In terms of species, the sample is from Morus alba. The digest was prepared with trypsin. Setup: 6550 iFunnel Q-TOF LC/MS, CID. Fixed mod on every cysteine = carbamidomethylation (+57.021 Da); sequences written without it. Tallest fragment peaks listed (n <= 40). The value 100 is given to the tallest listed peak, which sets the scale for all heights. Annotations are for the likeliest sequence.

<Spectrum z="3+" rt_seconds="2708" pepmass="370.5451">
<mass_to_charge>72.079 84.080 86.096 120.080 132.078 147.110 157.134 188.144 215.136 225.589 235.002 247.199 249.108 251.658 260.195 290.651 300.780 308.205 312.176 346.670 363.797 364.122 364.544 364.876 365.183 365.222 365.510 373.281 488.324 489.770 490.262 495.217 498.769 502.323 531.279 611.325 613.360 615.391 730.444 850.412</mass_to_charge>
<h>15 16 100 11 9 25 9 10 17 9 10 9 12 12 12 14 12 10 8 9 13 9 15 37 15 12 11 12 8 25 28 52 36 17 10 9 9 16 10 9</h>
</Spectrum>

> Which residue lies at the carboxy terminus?
Lysine, written K.

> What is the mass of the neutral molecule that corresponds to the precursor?
1108.613 Da = 3 × (m/z − 1.00728).

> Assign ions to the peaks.
y1 +K at 147.110 | y2 +L at 260.195 | y3 +L at 373.281 | y4 +E at 502.323 | y5^2 +L at 308.205 | y6 +D at 730.444 | y8^2 +EH at 498.769 | b4 at 495.217 | b7 +LEL at 850.412 | y8-18^2 at 489.770 | y8-17^2 at 490.262 | a2 at 215.136 | precursor-18^3 at 364.544 | precursor-17^3 at 364.876 | imm. K-17 at 84.080 | imm. L/I at 86.096

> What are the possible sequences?
LEHDLELLK [0.99]

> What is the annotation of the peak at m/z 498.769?
m/z 498.769, ion y8^2, the last 8 residues (EHDLELLK), charge 2+.

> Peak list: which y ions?
y1, y2, y3, y4, y5, y6 and y8.